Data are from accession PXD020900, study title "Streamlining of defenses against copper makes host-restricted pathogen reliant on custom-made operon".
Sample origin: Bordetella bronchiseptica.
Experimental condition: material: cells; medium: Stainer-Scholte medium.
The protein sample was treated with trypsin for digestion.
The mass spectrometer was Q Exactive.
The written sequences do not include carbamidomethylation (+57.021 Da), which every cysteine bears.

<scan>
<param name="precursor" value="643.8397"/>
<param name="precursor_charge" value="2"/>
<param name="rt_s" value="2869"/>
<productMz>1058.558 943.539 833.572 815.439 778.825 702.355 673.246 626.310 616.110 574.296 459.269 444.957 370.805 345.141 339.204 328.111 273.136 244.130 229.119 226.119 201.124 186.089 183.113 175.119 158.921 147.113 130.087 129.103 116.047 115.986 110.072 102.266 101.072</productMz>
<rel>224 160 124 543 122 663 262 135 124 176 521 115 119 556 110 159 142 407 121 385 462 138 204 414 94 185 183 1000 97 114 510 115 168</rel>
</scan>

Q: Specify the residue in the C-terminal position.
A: Arginine, symbol R.

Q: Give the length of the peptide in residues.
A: The peptide is 11 residues long.

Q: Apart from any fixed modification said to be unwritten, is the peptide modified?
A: The answer is no.

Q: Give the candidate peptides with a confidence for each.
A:
* EVDKLQDQGVR (prob. 0.99)

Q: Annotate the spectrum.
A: y6 (702.355), y7 (815.439), y4 (459.269), a2 (201.124), y1 (175.119), y9 (1058.558), y5 (574.296), immonium Q (101.072), y8 (943.539), b2 (229.119)

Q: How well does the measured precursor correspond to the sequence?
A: The m/z calculates to 643.8386, so the error is +1.7 ppm.

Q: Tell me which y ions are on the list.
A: y1, y4, y5, y6, y7, y8 and y9.

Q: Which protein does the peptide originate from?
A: Isoprenyl transferase (uppS, Q7WJ90), residues 94 to 104.

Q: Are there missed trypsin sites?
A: The count is 1, after K4.